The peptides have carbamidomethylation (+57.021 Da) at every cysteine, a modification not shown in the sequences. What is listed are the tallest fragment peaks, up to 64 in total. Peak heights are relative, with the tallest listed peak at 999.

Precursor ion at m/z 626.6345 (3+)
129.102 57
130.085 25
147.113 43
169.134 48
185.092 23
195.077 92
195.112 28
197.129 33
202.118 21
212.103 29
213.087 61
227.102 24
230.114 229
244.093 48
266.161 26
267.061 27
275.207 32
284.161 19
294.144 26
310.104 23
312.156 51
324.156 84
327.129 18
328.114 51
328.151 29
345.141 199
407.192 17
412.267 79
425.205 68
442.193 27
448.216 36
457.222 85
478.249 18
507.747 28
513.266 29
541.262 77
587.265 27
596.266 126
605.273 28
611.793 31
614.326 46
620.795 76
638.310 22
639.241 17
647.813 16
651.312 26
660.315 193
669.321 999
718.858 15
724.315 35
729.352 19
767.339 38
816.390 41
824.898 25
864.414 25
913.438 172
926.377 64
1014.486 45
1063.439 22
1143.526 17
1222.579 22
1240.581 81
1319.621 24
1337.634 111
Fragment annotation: 147.113: y1 +K, 275.207: y2 +K, 412.267: y3 +H, 614.326: y5 +SD, 729.352: y6 +D, 816.390: y7 +S, 913.438: y8 +P, 457.222: y8++, 1014.486: y9 +T, 507.747: y9++, 1143.526: y10 +E, 1240.581: y11 +P, 620.795: y11++, 1337.634: y12 +P, 669.321: y12++, 718.858: y13++ +V, 824.898: y15++ +DP, 230.114: b2 +TQ, 345.141: b3 +D, 442.193: b4 +P, 541.262: b5 +V, 638.310: b6 +P, 864.414: b8 +PE, 129.102: y1-H2O, 130.085: y1-NH3, 448.216: y8-H2O++, 1222.579: y11-H2O, 611.793: y11-H2O++, 1319.621: y12-H2O, 660.315: y12-H2O++, 212.103: b2-H2O, 213.087: b2-NH3, 327.129: b3-H2O, 328.114: b3-NH3, 202.118: a2, 513.266: a5, 169.134: int. PV-CO, 185.092: int. PS, 195.112: int. PP, 197.129: int. PV, 227.102: int. PE, 244.093: int. QD, 266.161: int. HK, 312.156: int. DPV, 324.156: int. PPE, 328.151: int. PET, 425.205: int. PPET, 639.241: int. PSDSDH
Candidate peptides:
1. TQDPVPPETPSDSDHKK (high)
Modifications: none
Molecular formula: C79H124N22O31
Share of listed intensity explained: 86%
Bond coverage: 14 of 16
Protein match: Mediator of RNA polymerase II transcription subunit 19 (Med19, Q8C1S0)
Residues: 184-200
Taxon: Mus musculus
Order taken from the database: T1-Q2, S13-D14

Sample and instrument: The specimen is from Mus musculus. Conditions of this sample: strain: B16F10; material: cells; genotype: stable expression of TurboID-MFN2; extract: streptavidin pull-down of biotinylated proteins. Enzyme used for proteolysis: trypsin. MS instrument: Q Exactive | fragmentation: HCD.